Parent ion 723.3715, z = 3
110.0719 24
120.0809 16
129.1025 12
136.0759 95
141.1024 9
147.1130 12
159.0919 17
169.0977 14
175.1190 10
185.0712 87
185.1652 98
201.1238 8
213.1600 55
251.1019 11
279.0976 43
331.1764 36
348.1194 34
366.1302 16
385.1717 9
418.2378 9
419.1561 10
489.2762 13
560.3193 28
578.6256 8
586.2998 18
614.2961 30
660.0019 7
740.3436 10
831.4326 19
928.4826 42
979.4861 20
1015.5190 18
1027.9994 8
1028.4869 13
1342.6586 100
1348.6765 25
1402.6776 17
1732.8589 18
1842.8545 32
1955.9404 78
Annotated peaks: 175.1190 = y_1 +R, 418.2378 = y_4 +VGS, 489.2762 = y_5 +A, 560.3193 = y_6 +A, 831.4326 = y_9 +GVD, 928.4826 = y_10 +P, 1015.5190 = y_11 +S, 1342.6586 = y_14 +PTE, 1842.8545 = y_18, 1955.9404 = y_19 +L, 1027.9994 = y_20^2+ +V, 213.1600 = b_2 +IV, 614.2961 = y_13-H2O^2+, 1732.8589 = b_17-H2O, 185.1652 = a_2, 110.0719 = immonium H, 120.0809 = immonium F
Call: IVLTDFHPTESPGVDAAVGSR
Probability: 0.99
Also possible: nothing close
Mods: none
Formula: C95H150N26O32
Calculated mass: 2167.0909 Da
Precursor mass error: +0.8 ppm
Explained intensity: 53%
Backbone bonds with an ion: 11 of 20
From protein: Oxidoreductase, putative (Tb08.10J17.220, Q581B7)
Stretches of unproven order: T4-H7, P8-E10, G13-D15, V18-S20

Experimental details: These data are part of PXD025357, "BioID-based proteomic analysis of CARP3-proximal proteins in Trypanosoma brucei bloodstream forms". The sample analysed here came from Trypanosoma brucei. Sample conditions: material: cells; time: bloodstream form. enzyme=trypsin. Instrument of acquisition: Q Exactive. Fragment peaks have been charge-reduced to 1+ wherever their charge could be determined.